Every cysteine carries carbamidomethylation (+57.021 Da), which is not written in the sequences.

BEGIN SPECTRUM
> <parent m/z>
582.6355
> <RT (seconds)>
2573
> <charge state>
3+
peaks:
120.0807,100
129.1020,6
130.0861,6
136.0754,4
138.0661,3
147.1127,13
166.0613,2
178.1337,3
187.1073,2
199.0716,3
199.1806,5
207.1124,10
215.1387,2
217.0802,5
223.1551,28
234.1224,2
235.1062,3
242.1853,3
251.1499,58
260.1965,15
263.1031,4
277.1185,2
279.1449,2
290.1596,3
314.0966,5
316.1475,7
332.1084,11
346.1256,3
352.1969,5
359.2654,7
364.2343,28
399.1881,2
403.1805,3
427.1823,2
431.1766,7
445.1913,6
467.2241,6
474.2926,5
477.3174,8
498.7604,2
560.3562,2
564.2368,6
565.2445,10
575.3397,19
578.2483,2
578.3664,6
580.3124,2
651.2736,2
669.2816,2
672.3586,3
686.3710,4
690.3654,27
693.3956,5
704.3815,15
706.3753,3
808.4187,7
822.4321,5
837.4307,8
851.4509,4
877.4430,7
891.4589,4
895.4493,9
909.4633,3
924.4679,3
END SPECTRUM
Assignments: none
Best candidate: none found

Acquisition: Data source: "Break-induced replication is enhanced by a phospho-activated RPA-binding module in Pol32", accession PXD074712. Species listed for the study: Escherichia coli and Saccharomyces cerevisiae. The sample: material: recombinant Trx-Pol32 RBM (aa 248-264) fusion protein expressed in E. coli; treatment: in vitro kinase reaction with TAP-tagged Cdc7. enzyme=trypsin. Note that the data were acquired on Orbitrap Exploris 480 with HCD fragmentation.